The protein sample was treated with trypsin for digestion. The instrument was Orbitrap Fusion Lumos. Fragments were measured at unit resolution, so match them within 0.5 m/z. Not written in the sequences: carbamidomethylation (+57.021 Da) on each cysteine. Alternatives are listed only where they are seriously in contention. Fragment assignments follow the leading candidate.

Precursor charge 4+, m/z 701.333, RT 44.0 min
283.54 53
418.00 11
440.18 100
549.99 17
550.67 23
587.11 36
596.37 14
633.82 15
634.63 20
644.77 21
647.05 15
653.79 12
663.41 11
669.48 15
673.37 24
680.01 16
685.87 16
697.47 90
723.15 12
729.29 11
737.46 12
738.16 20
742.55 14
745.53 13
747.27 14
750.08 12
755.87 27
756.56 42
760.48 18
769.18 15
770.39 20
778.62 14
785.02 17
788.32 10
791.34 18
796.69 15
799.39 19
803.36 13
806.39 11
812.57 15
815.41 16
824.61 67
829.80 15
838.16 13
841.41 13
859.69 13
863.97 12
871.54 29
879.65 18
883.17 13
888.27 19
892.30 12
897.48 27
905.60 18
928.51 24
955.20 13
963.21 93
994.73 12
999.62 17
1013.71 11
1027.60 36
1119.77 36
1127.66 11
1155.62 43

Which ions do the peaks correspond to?
m/z 283.54: y4++
m/z 440.18: y7++ +TPD
m/z 755.87: y13++
m/z 824.61: y14++ +H
m/z 888.27: y15++ +Q
m/z 742.55: b6
m/z 871.54: b7 +E
m/z 928.51: b8 +G
m/z 1027.60: b9 +V
m/z 1155.62: b10 +Q
m/z 647.05: b11++ +H
m/z 769.18: b13++ +DE
m/z 812.57: b14++ +S
m/z 905.60: b16++ +GE
m/z 963.21: b17++ +D
m/z 1013.71: b18++ +T
m/z 1119.77: b20++ +PD

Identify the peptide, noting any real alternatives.
  LPFREVEGVQHDESGEDTPDYRAR [near certain]

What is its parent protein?
Fibrinogen alpha chain (FGA, A0A6J0SKZ0), residues 480 to 503.